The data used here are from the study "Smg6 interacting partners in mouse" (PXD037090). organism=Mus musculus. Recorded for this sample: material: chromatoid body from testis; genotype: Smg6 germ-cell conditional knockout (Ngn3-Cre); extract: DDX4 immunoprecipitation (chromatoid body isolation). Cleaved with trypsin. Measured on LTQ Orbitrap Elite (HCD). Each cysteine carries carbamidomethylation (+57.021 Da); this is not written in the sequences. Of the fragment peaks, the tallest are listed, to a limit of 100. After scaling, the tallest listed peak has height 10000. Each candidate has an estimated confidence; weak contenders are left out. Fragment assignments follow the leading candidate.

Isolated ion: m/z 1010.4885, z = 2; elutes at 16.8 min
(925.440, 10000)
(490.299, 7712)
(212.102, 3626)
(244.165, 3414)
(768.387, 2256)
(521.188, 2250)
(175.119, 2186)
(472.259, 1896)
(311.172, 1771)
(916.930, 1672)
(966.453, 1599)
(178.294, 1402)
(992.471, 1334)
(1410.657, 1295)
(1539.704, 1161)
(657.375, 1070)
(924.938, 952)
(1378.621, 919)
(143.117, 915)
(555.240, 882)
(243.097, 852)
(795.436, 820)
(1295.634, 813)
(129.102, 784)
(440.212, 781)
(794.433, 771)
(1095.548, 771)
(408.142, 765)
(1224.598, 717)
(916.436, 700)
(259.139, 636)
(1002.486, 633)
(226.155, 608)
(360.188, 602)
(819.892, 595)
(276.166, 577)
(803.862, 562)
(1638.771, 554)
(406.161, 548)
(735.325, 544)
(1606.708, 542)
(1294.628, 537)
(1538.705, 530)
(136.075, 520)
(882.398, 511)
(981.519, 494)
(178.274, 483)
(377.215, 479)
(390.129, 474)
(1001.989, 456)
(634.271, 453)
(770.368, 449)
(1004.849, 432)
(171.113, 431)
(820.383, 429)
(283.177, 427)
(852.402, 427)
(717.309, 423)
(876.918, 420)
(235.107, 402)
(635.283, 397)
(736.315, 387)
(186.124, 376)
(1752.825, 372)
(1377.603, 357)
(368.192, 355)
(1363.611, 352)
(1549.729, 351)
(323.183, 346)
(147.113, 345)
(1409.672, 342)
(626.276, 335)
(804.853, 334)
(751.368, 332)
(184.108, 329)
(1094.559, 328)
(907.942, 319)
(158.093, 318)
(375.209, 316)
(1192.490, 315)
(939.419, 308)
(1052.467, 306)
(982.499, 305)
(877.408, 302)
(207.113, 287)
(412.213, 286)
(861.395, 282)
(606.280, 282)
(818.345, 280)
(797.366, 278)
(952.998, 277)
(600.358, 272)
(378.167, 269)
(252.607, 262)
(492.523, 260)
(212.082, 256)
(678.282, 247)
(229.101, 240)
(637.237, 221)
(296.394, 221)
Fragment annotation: 129.10 -> y1-H2O; 143.12 -> a2; 147.11 -> y1; 171.11 -> b2; 226.16 -> y2-H2O; 244.17 -> y2; 283.18 -> internal GKP; 311.17 -> internal PNV; 323.18 -> internal HGK; 375.21 -> y3; 472.26 -> y4; 600.36 -> y5; 657.38 -> y6; 770.37 -> y13²⁺; 794.43 -> y7; 819.89 -> y14²⁺; 876.92 -> y15²⁺; 916.44 -> y16-H2O²⁺; 916.93 -> y16-NH3²⁺; 925.44 -> b9; 1001.99 -> p-NH3²⁺; 1002.49 -> p-NH3²⁺+i; 1095.55 -> y9; 1224.60 -> y10; 1295.63 -> y11; 1363.61 -> b12; 1410.66 -> y12; 1539.70 -> y13; 1638.77 -> y14; 1752.83 -> y15
Ranking:
- GIPNVEDAEN[Deamidated]WHGKPMPK (0.50)
Precursor neutral mass: 2018.962 Da